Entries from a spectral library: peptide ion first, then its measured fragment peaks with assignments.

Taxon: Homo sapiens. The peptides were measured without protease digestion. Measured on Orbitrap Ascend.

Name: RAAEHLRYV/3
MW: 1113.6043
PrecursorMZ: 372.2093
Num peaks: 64
110.071 37 immonium H
112.048 3
117.018 8
120.081 9
129.102 20
130.058 4
132.102 4
133.032 3
136.076 13 immonium Y
221.080 10
228.146 4 b2
239.150 3
249.098 3
253.166 6
257.101 6
260.143 5
268.979 9
270.190 4
280.844 4
281.178 6
283.145 9 b5²⁺
284.831 5
285.010 22
288.205 3
294.667 6
299.183 11 b3
318.539 6
333.515 3
338.183 3
339.689 3 b6²⁺
344.224 3
355.160 3
356.071 100
383.203 3
400.229 15 a4
417.739 5 b7²⁺
420.761 9
421.264 11
428.225 36 b4
434.759 4
435.261 7
437.253 9 y3
442.266 3
451.266 13
477.304 3
477.805 7
491.301 4
491.801 7
508.277 4
537.289 7 a5
538.949 16
541.368 7
550.335 36 y4
565.284 7 b5
571.012 57
658.411 4
687.393 16 y5
769.443 9
834.468 13 b7
954.603 18
1001.549 11
1001.587 8
1015.543 50
1114.614 36 precursor
Probability correct: 99%

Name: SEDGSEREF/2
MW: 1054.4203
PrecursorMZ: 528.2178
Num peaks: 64
110.071 7
120.081 8 immonium F
126.055 9
129.102 15
133.086 4
136.061 5
136.076 11
149.027 3
152.057 3
154.050 5
166.053 29
166.087 4 y1
171.077 10
173.093 7
173.129 5
182.081 4
184.074 8
186.124 4
189.087 40 a2
195.077 4
195.125 3
199.072 5 b2-H2O
201.124 3
203.103 45
215.139 8
216.098 9
217.082 22 b2
231.098 5
235.145 6
241.083 3
244.094 5
265.122 4
273.120 4
291.160 3
300.120 3
313.122 4
332.111 5 b3
366.172 6
367.570 3
414.206 5
427.748 3
429.234 30
447.195 4
448.232 5
451.230 5 y3
461.738 5
477.214 3
510.269 5
511.173 4
511.254 4
572.516 4
577.260 4
580.274 7 y4
667.312 6 y5
715.348 4
724.326 47 y6
753.444 4
777.443 6
798.449 7
813.345 7
839.353 100 y7
840.460 7
891.356 5
1057.446 19
Probability correct: 99%

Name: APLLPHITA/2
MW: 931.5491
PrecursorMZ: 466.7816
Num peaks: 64
110.071 11 immonium H
120.081 20
129.102 10
130.065 16
133.086 15
136.076 13
141.102 23 a2
155.071 4
169.098 10 b2
169.134 4
183.150 14
187.091 8
187.108 8
188.071 21
191.103 13 y2
193.096 5
195.123 5
199.181 4
205.097 7
211.144 12
223.108 6
225.098 5
235.094 12
235.119 38
251.151 5
256.130 5
265.677 4
272.915 4
279.674 11
282.182 13 b3
320.161 7
324.228 6 PLL internal
328.722 11
333.190 4
336.217 7
348.204 12 LPH internal
354.143 6
357.652 16
359.278 4
364.268 6
371.734 6 b7²⁺
380.654 4
386.740 8
395.265 6 b4
409.165 6
422.173 10
441.246 9 y4
538.299 41 y5
558.341 10 PLLPH internal
560.385 8
565.836 5
574.375 9
576.827 5
629.379 14 b6
651.383 19 y6
655.436 11
656.435 37
657.439 100
764.465 17 y7
834.751 6
841.628 6
861.347 47
861.520 61 y8
932.371 80
Probability correct: 99%